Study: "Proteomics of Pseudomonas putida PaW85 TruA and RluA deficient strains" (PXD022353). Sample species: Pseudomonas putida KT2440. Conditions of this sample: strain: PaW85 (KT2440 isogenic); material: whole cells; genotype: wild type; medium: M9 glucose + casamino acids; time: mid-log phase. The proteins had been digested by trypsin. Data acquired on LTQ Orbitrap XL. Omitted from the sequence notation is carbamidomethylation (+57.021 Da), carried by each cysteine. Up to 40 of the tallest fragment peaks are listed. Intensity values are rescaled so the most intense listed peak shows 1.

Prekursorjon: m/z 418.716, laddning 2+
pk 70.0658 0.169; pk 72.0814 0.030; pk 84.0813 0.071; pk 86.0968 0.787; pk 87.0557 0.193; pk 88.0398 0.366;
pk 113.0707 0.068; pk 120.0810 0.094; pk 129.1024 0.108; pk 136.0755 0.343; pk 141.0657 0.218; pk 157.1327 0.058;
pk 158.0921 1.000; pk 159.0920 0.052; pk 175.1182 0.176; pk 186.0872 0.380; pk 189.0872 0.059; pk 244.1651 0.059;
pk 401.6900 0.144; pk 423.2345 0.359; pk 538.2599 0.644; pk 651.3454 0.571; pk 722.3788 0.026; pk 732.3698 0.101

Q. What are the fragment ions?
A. y1 +R (175.1182); y3 +TF (423.2345); y4 +D (538.2599); y5 +L (651.3454); y6 +A (722.3788); b2 +NA (186.0872); a1 (87.0557); a2 (158.0921); imm. L/I (86.0968); imm. D (88.0398); imm. F (120.0810)

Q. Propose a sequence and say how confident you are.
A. NALDTFR [0.99]

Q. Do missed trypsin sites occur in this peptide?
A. Missed sites: 0.

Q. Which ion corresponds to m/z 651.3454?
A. m/z 651.3454 corresponds to y5, i.e. the last 5 residues (LDTFR), charge 1+.